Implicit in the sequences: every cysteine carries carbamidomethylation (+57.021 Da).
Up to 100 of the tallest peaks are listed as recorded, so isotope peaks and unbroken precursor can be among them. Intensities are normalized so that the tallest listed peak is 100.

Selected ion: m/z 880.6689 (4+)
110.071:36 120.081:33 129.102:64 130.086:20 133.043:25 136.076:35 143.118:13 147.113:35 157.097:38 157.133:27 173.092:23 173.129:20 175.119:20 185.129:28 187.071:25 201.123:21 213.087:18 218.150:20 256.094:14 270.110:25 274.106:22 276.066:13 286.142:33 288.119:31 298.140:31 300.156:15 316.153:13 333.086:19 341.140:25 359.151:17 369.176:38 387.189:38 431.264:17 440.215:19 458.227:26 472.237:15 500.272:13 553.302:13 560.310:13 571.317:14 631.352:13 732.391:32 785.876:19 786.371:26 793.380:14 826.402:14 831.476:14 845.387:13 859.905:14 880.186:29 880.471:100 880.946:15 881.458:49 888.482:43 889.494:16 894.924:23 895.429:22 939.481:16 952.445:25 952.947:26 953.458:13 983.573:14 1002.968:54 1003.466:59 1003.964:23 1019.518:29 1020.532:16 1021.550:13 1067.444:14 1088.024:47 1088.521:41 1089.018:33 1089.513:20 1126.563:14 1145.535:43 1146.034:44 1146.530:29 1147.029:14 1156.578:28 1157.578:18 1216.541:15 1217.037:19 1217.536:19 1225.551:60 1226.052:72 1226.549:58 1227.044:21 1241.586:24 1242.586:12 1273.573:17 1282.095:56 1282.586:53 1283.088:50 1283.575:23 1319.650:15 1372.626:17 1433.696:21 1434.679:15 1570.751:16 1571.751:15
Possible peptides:
1. VGETALADSILCDGLTDAFHNYHMGVTAENVAK | 99%
Elemental formula: C151H235N41O52S2
Monoisotopic mass: 3518.6446 Da
Matched intensity: 78%
Bond coverage: 24 of 32
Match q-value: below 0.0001
Species: Oryctolagus cuniculus
Order not shown by the fragments: V1-G2, A7-I10, G14-L15, A18-F19, G25-V26, N30-V31
Fragment matches:
y1: 147.11
y2: 218.15
y4: 431.26
y5: 560.31
y6: 631.35
y7: 732.39
y9: 888.48
y10: 1019.52
y11: 1156.58
y12: 1319.65
y13: 1433.70
y14: 1570.75
y14++: 785.88
y16++: 894.92
y17++: 952.45
y18++: 1002.97
y20++: 1088.02
y21++: 1145.54
y22++: 1225.55
y23++: 1282.10
b2: 157.10
b3: 286.14
b4: 387.19
b5: 458.23
b6: 571.32
y1-NH3: 130.09
y2-NH3: 201.12
y22-H2O++: 1216.54
y23-NH3++: 1273.57
b4-H2O: 369.18
b5-H2O: 440.22
b6-H2O: 553.30
b9-H2O: 826.40
b10-H2O: 939.48
a2: 129.10
internal AL-CO: 157.13
internal TA: 173.09
internal AL: 185.13
internal GE: 187.07
internal ADS-H2O: 256.09
internal GET-H2O: 270.11
internal ADS: 274.11
internal CD: 276.07
internal GET: 288.12
internal DSI-H2O: 298.14
internal LAD: 300.16
internal DSI: 316.15
internal CDG: 333.09
immonium H: 110.07
immonium F: 120.08
immonium C(cam): 133.04
immonium Y: 136.08
y14++ M+1: 786.37
y16++ M+1: 895.43
y17++ M+1: 952.95
y18++ M+1: 1003.47
y18++ M+2: 1003.96
y20++ M+1: 1088.52
y20++ M+2: 1089.02
y20++ M+3: 1089.51
y21++ M+1: 1146.03
y21++ M+2: 1146.53
y21++ M+3: 1147.03
y11 M+1: 1157.58
y22-H2O++ M+1: 1217.04
y22-H2O++ M+2: 1217.54
y22++ M+1: 1226.05
y22++ M+2: 1226.55
y22++ M+3: 1227.04
y23++ M+1: 1282.59
y23++ M+2: 1283.09
y14 M+1: 1571.75

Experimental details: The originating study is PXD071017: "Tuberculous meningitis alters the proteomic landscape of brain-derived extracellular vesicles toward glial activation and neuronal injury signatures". The sample derives from Oryctolagus cuniculus. Peptides were generated by digestion with trypsin. Instrument = Orbitrap Exploris 240.